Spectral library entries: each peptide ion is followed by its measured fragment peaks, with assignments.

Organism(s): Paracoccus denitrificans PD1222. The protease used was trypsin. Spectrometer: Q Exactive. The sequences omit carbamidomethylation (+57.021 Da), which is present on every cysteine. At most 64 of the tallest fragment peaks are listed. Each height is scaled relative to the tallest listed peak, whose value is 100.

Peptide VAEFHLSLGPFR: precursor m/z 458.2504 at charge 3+
[101.071, 9]|[110.072, 85] "imm H"|[120.081, 48] "imm F"|[129.102, 10]|[130.065, 7]|[130.087, 19]|[136.076, 6]|[143.118, 72] "a2"|
[147.113, 29]|[155.082, 6] "int GP"|[159.092, 6]|[171.113, 41] "b2"|[173.092, 19] "int AE-CO"|[175.119, 24] "y1"|[201.088, 18] "int AE"|[223.156, 7] "int HL-CO"|
[225.043, 10]|[239.095, 20]|[251.152, 10] "int HL"|[257.140, 10] "int FH-CO"|[260.197, 7]|[268.110, 9]|[285.134, 24] "int FH"|[299.061, 8]|
[345.154, 7]|[396.165, 11] "int EFH-H2O"|[398.218, 7] "int FHL"|[414.178, 27] "int EFH"|[419.021, 7]|[419.242, 10] "y3"|[463.764, 33] "y8++"|[476.267, 41] "y4"|
[485.218, 17] "int AEFH"|[537.296, 21] "y9++"|[589.344, 28] "y5"|[598.300, 9]|[637.340, 18] "y11++"|[676.379, 100] "y6"|[789.463, 86] "y7"|[926.520, 21] "y8"
Reliability: firm